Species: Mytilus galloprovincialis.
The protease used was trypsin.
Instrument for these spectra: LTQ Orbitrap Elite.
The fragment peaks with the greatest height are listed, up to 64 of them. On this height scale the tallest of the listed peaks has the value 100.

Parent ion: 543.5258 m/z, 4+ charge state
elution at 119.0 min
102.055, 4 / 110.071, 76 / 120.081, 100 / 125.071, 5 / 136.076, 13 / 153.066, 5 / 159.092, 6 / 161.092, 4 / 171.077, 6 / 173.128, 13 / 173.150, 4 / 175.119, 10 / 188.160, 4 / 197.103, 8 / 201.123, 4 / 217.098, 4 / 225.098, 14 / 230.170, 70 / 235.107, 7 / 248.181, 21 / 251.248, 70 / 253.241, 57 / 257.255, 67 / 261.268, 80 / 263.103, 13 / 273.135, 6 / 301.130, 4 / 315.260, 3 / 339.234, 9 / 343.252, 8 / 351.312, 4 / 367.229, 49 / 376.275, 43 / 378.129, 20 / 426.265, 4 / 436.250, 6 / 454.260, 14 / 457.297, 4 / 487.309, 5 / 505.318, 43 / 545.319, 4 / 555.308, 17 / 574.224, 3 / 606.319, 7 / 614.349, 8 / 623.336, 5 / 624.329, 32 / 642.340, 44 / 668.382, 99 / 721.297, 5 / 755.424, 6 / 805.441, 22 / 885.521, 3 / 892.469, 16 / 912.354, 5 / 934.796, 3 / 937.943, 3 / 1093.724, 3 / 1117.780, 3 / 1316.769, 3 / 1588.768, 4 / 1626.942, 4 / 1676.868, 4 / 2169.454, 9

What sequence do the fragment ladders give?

Charge 4+ and m/z 543.5258 put the neutral mass of the precursor at 2170.074 Da.

From the C-terminus, the y series, with water plus one proton (19.018) as its origin:
y1 376.275: +357.257 = K(+229.16)
y2 505.318: +129.043 = E
y3 668.382: +163.064 = Y
y4 805.441: +137.059 = H
y5 892.469: +87.028 = S
From the last y ion to the whole peptide (MH+): 1278.61 = a gap, not read here

b ladder (N-terminus first), start = proton (1.007):
b1 367.229: +366.222 = H with the terminal +229.16
b2 454.260: +87.031 = S
b3 555.308: +101.048 = T
b4 642.340: +87.032 = S
b5 755.424: +113.084 = L/I

b 755.424 plus y 892.469 differs from the neutral mass plus two protons by 524.20 = a gap, not read here

What the steps support is (tmt)-HSTSL<524.20>SHYEK(tmt); they leave the rest open. Leu and Ile weigh the same, so both are written L.

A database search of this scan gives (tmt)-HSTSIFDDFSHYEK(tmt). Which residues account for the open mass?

- FDDF: calculated 524.191, observed 524.20
Total: 2170.074 Da calculated, 2170.074 Da from the precursor.

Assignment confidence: 0.99
Marked peaks:
- y1, 376.28
- y2, 505.32
- y3, 668.38
- y4, 805.44
- y5, 892.47
- b1, 367.23
- b2, 454.26
- b3, 555.31
- b4, 642.34
- b5, 755.42
- y2-18, 487.31
- b2-18, 436.25
- b4-18, 624.33
- a1, 339.23
- a2, 426.27
- a4, 614.35
- internal SI-28, 173.13
- internal SH-28, 197.10
- internal SI, 201.12
- internal FS-18, 217.10
- internal SH, 225.10
- internal FS, 235.11
- internal FD, 263.10
- internal HY-28, 273.14
- internal HY, 301.13
- internal FDD, 378.13
- imm. E, 102.06
- imm. H, 110.07
- imm. F, 120.08
- imm. Y, 136.08
- whole tag, 230.17